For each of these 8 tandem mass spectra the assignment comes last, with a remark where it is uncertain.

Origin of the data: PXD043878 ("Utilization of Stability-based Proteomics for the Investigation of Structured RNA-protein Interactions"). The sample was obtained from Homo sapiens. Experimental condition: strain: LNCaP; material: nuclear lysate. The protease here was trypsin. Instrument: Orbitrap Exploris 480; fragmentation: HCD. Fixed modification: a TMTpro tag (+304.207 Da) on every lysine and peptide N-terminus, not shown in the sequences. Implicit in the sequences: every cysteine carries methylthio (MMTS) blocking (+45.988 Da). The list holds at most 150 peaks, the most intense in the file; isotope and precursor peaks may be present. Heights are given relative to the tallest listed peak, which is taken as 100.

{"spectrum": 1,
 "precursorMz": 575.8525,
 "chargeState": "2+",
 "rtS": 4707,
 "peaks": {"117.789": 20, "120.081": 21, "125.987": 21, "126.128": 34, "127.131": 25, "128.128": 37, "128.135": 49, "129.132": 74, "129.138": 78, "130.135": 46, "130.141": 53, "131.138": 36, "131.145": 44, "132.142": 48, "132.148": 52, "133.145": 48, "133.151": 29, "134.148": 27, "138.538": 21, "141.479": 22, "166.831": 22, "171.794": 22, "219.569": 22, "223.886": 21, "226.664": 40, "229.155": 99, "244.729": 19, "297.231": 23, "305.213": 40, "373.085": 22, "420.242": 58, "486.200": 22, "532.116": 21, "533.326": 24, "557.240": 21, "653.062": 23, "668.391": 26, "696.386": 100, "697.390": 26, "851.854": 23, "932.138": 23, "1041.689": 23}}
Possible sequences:
* DLYLIPL [favoured]
Assignments: 229.16 (y2); 420.24 (b1); 533.33 (b2); 696.39 (b3); 668.39 (a3); 305.21 (tag ion); 126.13 (tag reporter); 127.13 (tag reporter); 128.13 (tag reporter); 128.14 (tag reporter); 129.13 (tag reporter); 129.14 (tag reporter); 130.14 (tag reporter); 130.14 (tag reporter); 131.14 (tag reporter); 131.15 (tag reporter); 132.14 (tag reporter); 132.15 (tag reporter); 133.15 (tag reporter); 133.15 (tag reporter); 134.15 (tag reporter); 697.39 (b3 iso1)

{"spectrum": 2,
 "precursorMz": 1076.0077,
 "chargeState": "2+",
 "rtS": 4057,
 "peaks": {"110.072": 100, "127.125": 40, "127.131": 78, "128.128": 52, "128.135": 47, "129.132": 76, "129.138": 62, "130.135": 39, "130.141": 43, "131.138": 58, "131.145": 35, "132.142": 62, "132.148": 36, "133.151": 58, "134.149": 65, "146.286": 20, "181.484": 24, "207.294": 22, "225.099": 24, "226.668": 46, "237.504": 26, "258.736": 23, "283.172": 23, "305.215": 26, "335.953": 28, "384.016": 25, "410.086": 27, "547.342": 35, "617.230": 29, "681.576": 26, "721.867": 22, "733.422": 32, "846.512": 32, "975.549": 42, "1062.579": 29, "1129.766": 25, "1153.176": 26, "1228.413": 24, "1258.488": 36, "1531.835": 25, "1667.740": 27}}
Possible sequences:
* IEWLESHQDADIEDF [probable]
Calculated mass: 2150.0129 Da; Mass error: -5.6 ppm; Matched intensity: 68%; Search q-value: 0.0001; Protein: Endoplasmic reticulum chaperone BiP (HSPA5, P11021); Protein positions: 602-616; Order taken from the database: I1-E2, H7-D9, A10-F15
Assignments: 547.34 (b2); 733.42 (b3); 846.51 (b4); 975.55 (b5); 1062.58 (b6); 721.87 (b9(2+)); 110.07 (imm. H); 305.22 (tag ion); 127.13 (tag reporter); 127.13 (tag reporter); 128.13 (tag reporter); 128.14 (tag reporter); 129.13 (tag reporter); 129.14 (tag reporter); 130.14 (tag reporter); 130.14 (tag reporter); 131.14 (tag reporter); 131.15 (tag reporter); 132.14 (tag reporter); 132.15 (tag reporter); 133.15 (tag reporter); 134.15 (tag reporter)

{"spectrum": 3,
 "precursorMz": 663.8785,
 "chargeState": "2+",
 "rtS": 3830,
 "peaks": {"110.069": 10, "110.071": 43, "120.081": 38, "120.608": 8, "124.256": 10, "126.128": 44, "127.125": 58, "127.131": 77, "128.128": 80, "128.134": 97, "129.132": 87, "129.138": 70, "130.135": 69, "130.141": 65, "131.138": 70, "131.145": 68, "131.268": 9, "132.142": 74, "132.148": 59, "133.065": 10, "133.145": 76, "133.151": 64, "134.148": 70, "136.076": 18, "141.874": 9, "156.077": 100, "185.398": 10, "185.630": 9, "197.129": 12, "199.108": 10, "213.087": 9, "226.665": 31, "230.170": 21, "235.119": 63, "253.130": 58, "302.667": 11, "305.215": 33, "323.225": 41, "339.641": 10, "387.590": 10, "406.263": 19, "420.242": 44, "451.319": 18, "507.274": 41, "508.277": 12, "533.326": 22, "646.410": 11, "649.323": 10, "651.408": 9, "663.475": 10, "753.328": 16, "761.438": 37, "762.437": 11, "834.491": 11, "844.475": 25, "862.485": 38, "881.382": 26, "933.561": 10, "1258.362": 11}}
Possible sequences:
* DLLDTVLPH [secure]
Calculated mass: 1325.7516 Da; Mass error: -6.9 ppm; Matched intensity: 78%; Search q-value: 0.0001; Protein: Cullin-associated NEDD8-dissociated protein 1 (CAND1, Q86VP6); Protein positions: 1043-1051; Order taken from the database: V6-L7
Assignments: 156.08 (y1); 253.13 (y2); 420.24 (b1); 533.33 (b2); 646.41 (b3); 761.44 (b4); 862.49 (b5); 235.12 (y2-H2O); 844.48 (b5-H2O); 834.49 (a5); 110.07 (imm. H); 305.22 (tag ion); 126.13 (tag reporter); 127.13 (tag reporter); 127.13 (tag reporter); 128.13 (tag reporter); 128.13 (tag reporter); 129.13 (tag reporter); 129.14 (tag reporter); 130.14 (tag reporter); 130.14 (tag reporter); 131.14 (tag reporter); 131.15 (tag reporter); 132.14 (tag reporter); 132.15 (tag reporter); 133.15 (tag reporter); 133.15 (tag reporter); 134.15 (tag reporter); 762.44 (b4 iso1)

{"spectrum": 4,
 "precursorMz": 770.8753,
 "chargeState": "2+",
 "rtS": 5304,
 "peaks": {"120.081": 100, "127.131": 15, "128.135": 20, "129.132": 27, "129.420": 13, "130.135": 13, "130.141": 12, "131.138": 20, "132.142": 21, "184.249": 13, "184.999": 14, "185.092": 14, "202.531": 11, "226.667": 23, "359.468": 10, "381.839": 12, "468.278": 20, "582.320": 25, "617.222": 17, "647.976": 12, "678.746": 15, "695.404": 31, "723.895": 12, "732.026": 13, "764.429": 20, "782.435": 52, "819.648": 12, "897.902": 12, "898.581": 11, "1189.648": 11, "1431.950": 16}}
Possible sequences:
* YNLSPSIFFC [favoured]
Assignments: 468.28 (b1); 582.32 (b2); 695.40 (b3); 782.44 (b4); 764.43 (b4-H2O); 185.09 (internal SP); 120.08 (imm. F); 127.13 (tag reporter); 128.14 (tag reporter); 129.13 (tag reporter); 130.14 (tag reporter); 130.14 (tag reporter); 131.14 (tag reporter); 132.14 (tag reporter)

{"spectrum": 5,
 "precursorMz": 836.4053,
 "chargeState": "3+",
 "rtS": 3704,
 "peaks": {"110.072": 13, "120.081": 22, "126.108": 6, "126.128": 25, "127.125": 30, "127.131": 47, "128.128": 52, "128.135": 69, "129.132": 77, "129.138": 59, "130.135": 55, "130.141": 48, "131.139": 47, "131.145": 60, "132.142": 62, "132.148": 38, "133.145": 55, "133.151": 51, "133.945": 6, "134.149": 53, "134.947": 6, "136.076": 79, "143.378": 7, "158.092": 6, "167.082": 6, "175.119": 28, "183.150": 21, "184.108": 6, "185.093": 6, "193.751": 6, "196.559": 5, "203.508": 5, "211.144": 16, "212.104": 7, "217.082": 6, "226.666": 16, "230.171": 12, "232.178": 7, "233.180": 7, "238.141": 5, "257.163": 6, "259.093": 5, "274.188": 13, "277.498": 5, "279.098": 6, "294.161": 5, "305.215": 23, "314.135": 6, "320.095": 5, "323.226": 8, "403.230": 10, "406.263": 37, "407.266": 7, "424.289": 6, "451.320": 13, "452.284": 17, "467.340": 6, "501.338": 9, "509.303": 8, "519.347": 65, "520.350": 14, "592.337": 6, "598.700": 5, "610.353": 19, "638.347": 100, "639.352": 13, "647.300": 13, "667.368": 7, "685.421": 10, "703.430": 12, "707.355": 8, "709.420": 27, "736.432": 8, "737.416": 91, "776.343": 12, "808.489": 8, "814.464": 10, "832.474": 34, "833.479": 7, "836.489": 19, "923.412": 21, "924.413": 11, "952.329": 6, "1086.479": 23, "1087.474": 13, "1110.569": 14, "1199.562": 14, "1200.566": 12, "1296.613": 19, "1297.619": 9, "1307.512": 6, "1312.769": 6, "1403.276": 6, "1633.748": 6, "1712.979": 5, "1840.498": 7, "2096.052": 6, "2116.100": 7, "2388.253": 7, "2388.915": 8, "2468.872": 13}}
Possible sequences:
* TLPSEYDTPLYFEEDEVR [secure]
Calculated mass: 2506.2076 Da; Mass error: -5.4 ppm; Matched intensity: 71%; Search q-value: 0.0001; Protein: Actin-histidine N-methyltransferase (SETD3, Q86TU7); Protein positions: 178-195; Order taken from the database: P3-S4, Y6-D7, E14-D15
Assignments: 175.12 (y1); 274.19 (y2); 403.23 (y3); 647.30 (y5); 776.34 (y6); 923.41 (y7); 1086.48 (y8); 1199.56 (y9); 1296.61 (y10); 406.26 (b1); 519.35 (b2); 703.43 (b4); 832.47 (b5); 1110.57 (b7); 158.09 (y1-NH3); 257.16 (y2-NH3); 501.34 (b2-H2O); 685.42 (b4-H2O); 814.46 (b5-H2O); 167.08 (internal PS-H2O); 183.15 (internal LP-CO); 185.09 (internal PS); 211.14 (internal LP); 217.08 (internal SE); 259.09 (internal EE); 279.10 (internal YD); 314.14 (internal PSE); 120.08 (imm. F); 136.08 (imm. Y); 305.22 (tag ion); 126.13 (tag reporter); 127.13 (tag reporter); 127.13 (tag reporter); 128.13 (tag reporter); 128.14 (tag reporter); 129.13 (tag reporter); 129.14 (tag reporter); 130.14 (tag reporter); 130.14 (tag reporter); 131.14 (tag reporter); 131.15 (tag reporter); 132.14 (tag reporter); 132.15 (tag reporter); 133.15 (tag reporter); 133.15 (tag reporter); 134.15 (tag reporter); 407.27 (b1 iso1); 520.35 (b2 iso1); 833.48 (b5 iso1); 924.41 (y7 iso1); 1087.47 (y8 iso1); 1200.57 (y9 iso1); 1297.62 (y10 iso1)

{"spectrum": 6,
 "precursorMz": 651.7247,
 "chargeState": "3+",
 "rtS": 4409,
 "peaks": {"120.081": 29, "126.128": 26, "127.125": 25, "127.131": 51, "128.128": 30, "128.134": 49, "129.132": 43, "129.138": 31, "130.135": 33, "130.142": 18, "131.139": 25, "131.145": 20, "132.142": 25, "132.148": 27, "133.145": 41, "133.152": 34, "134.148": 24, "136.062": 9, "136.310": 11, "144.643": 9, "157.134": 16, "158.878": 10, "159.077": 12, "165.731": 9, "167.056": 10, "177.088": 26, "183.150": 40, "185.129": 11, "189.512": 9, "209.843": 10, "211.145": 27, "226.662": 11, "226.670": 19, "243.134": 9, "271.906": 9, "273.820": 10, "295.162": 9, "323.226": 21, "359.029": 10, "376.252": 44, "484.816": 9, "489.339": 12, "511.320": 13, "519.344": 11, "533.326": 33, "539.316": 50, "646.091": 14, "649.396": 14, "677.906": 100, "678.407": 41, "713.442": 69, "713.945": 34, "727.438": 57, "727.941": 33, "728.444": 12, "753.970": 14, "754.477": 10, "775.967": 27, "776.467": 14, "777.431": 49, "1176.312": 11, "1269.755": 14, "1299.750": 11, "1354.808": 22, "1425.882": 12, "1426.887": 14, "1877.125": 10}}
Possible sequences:
* IDLRPVLGEGVPILAS [probable]
Calculated mass: 1952.1631 Da; Mass error: -5.5 ppm; Matched intensity: 56%; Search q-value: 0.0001; Protein: Cullin-associated NEDD8-dissociated protein 1 (CAND1, Q86VP6); Protein positions: 642-657; Order taken from the database: I1-D2, L3-E9, A15-S16
Assignments: 177.09 (y2); 533.33 (b2); 649.40 (b9(2+)); 1354.81 (b10); 677.91 (b10(2+)); 727.44 (b11(2+)); 775.97 (b12(2+)); 159.08 (y2-H2O); 126.13 (tag reporter); 127.13 (tag reporter); 127.13 (tag reporter); 128.13 (tag reporter); 128.13 (tag reporter); 129.13 (tag reporter); 129.14 (tag reporter); 130.14 (tag reporter); 130.14 (tag reporter); 131.14 (tag reporter); 131.15 (tag reporter); 132.14 (tag reporter); 132.15 (tag reporter); 133.15 (tag reporter); 133.15 (tag reporter); 134.15 (tag reporter); 678.41 (b10(2+) iso1); 727.94 (b11(2+) iso1); 728.44 (b11(2+) iso2); 776.47 (b12(2+) iso1)

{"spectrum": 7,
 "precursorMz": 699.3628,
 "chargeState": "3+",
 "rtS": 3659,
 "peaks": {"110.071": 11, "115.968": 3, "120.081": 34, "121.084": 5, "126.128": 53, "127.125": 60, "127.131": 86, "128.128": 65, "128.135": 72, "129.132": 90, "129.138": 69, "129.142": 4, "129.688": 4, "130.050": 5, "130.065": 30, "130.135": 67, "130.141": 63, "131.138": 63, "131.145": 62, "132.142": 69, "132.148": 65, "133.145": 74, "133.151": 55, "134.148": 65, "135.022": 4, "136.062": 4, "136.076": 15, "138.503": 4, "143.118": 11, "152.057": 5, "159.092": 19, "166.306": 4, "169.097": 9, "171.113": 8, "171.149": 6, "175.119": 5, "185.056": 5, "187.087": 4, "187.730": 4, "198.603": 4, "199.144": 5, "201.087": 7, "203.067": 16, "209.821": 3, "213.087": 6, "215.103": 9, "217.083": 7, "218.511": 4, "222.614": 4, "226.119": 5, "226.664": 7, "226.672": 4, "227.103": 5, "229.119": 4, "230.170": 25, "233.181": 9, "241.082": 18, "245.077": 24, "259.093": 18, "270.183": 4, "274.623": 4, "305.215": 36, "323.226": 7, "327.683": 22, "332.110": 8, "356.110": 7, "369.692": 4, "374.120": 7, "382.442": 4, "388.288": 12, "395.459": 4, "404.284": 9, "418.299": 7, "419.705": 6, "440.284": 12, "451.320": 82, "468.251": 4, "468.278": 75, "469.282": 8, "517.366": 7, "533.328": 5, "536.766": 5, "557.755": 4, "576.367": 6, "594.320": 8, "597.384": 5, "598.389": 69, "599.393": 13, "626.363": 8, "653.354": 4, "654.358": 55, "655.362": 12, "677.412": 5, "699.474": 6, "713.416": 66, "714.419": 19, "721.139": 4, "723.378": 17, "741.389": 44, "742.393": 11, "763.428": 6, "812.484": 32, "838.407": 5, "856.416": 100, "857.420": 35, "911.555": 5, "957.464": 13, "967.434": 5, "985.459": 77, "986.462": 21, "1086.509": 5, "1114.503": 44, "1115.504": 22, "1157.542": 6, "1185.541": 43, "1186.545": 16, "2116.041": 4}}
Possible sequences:
* YWSDEEAVVDFK [secure]
Calculated mass: 2095.0759 Da; Mass error: -4.5 ppm; Matched intensity: 87%; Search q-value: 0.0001; Protein: DNA (cytosine-5)-methyltransferase 1 (DNMT1, P26358); Protein positions: 1043-1054; Order taken from the database: none
Assignments: 451.32 (y1); 598.39 (y2); 713.42 (y3); 812.48 (y4); 911.56 (y5); 468.28 (b1); 654.36 (b2); 741.39 (b3); 856.42 (b4); 985.46 (b5); 1114.50 (b6); 1185.54 (b7); 723.38 (b3-H2O); 838.41 (b4-H2O); 440.28 (a1); 626.36 (a2); 957.46 (a5); 1086.51 (a6); 1157.54 (a7); 143.12 (internal AV-CO); 171.11 (internal AV); 171.15 (internal VV-CO); 185.06 (internal SD-H2O); 199.14 (internal VV); 201.09 (internal EA); 203.07 (internal SD); 215.10 (internal VD); 217.08 (internal DE-CO); 241.08 (internal EE-H2O); 245.08 (internal DE); 259.09 (internal EE); 270.18 (internal AVV); 332.11 (internal SDE); 356.11 (internal DEE-H2O); 374.12 (internal DEE); 120.08 (imm. F); 136.08 (imm. Y); 159.09 (imm. W); 305.22 (tag ion); 126.13 (tag reporter); 127.13 (tag reporter); 127.13 (tag reporter); 128.13 (tag reporter); 128.14 (tag reporter); 129.13 (tag reporter); 129.14 (tag reporter); 129.14 (tag reporter); 130.14 (tag reporter); 130.14 (tag reporter); 131.14 (tag reporter); 131.15 (tag reporter); 132.14 (tag reporter); 132.15 (tag reporter); 133.15 (tag reporter); 133.15 (tag reporter); 134.15 (tag reporter); 121.08 (imm. F iso1); 469.28 (b1 iso1); 599.39 (y2 iso1); 655.36 (b2 iso1); 714.42 (y3 iso1); 742.39 (b3 iso1); 857.42 (b4 iso1); 986.46 (b5 iso1); 1115.50 (b6 iso1); 1186.55 (b7 iso1)

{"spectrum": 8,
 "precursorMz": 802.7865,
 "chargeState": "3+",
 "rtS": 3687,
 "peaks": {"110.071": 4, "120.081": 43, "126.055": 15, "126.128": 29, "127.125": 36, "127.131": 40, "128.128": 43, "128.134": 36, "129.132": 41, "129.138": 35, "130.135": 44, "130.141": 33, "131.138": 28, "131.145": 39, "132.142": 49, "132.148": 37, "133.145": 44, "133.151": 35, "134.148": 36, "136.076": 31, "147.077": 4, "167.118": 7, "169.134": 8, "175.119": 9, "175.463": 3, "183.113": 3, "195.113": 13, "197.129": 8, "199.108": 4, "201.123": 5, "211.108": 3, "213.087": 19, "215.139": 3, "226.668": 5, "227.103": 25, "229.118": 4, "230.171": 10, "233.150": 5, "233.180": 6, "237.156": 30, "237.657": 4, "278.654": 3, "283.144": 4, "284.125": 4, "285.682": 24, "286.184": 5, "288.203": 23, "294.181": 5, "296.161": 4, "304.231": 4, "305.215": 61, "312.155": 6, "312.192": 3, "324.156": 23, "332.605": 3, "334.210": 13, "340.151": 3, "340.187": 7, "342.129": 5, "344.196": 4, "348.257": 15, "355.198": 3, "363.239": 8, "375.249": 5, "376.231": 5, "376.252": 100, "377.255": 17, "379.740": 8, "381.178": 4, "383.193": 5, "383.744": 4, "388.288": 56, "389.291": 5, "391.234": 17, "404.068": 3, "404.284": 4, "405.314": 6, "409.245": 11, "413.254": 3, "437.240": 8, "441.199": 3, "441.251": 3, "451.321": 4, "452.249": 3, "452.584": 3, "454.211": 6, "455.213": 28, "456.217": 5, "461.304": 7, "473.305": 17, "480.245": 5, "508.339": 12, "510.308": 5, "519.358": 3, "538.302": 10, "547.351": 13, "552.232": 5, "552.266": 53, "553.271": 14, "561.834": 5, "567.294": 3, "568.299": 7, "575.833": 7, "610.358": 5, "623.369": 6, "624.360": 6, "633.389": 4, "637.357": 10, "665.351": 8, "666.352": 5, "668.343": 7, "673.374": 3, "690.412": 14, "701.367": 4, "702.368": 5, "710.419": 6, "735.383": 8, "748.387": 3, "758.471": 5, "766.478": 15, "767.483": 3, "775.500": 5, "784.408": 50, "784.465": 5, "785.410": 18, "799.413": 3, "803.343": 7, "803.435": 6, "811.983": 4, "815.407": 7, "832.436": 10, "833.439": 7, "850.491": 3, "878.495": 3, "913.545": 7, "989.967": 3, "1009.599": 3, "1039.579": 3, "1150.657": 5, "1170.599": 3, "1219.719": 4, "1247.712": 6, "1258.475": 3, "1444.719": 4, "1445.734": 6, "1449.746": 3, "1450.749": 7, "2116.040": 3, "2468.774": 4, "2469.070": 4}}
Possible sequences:
* APPPVFYNKPPEIDIT [favoured]
Assignments: 233.15 (y2); 784.41 (y7); 376.25 (b1); 473.31 (b2); 766.48 (b5); 913.55 (b6); 811.98 (b9(2+)); 215.14 (y2-H2O); 348.26 (a1); 294.18 (internal PPV); 324.16 (internal PPE); 340.19 (internal PEI); 344.20 (internal PVF); 391.23 (internal PPPV); 437.24 (internal PPEI); 441.25 (internal PPVF); 455.21 (internal PEID); 538.30 (internal PPPVF); 552.27 (internal PPEID); 568.30 (internal PEIDI); 665.35 (internal PPEIDI); 701.37 (internal PPPVFY); 710.42 (internal YNK); 120.08 (imm. F); 136.08 (imm. Y); 305.22 (tag ion); 126.13 (tag reporter); 127.13 (tag reporter); 127.13 (tag reporter); 128.13 (tag reporter); 128.13 (tag reporter); 129.13 (tag reporter); 129.14 (tag reporter); 130.14 (tag reporter); 130.14 (tag reporter); 131.14 (tag reporter); 131.15 (tag reporter); 132.14 (tag reporter); 132.15 (tag reporter); 133.15 (tag reporter); 133.15 (tag reporter); 134.15 (tag reporter); 377.26 (b1 iso1); 456.22 (internal PEID iso1); 553.27 (internal PPEID iso1); 666.35 (internal PPEIDI iso1); 767.48 (b5 iso1); 785.41 (y7 iso1)